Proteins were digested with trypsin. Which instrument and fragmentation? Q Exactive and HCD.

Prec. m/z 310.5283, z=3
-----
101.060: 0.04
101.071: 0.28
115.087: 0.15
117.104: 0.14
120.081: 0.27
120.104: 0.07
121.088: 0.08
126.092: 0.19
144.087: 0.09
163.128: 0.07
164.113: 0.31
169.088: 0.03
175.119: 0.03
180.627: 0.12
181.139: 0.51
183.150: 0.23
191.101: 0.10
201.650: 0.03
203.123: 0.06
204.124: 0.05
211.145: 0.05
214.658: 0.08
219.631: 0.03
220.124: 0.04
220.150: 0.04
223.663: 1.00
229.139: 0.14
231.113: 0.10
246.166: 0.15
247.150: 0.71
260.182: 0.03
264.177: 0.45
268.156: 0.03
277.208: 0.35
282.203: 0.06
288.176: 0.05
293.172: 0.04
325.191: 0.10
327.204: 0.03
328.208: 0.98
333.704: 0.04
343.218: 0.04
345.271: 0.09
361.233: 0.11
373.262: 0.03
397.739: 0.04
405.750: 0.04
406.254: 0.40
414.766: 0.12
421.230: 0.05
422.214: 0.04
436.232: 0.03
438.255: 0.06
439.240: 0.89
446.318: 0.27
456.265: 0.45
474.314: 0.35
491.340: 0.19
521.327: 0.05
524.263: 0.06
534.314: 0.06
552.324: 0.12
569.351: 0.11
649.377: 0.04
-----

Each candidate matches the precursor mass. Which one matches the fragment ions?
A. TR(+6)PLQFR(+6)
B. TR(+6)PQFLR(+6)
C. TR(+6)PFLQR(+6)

TR(+6)PLQFR(+6) (A).

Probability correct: 99%
Peak assignments: 101.071 (imm Q); 120.081 (imm F); 163.128 (y1-H2O); 164.113 (y1-NH3); 181.139 (y1); 183.150 (int PL-CO); 211.145 (int PL); 220.124 (y3-NH3++); 246.166 (b2-H2O); 247.150 (b2-NH3); 260.182 (int R(+6)P); 264.177 (b2); 325.191 (y5-NH3++); 328.208 (y2); 333.704 (y5++); 343.218 (b3-H2O); 361.233 (b3); 406.254 (y6-NH3++); 414.766 (y6++); 438.255 (y3-H2O); 439.240 (y3-NH3); 446.318 (a4); 456.265 (y3); 474.314 (b4); 552.324 (y4-NH3); 569.351 (y4); 649.377 (y5-NH3)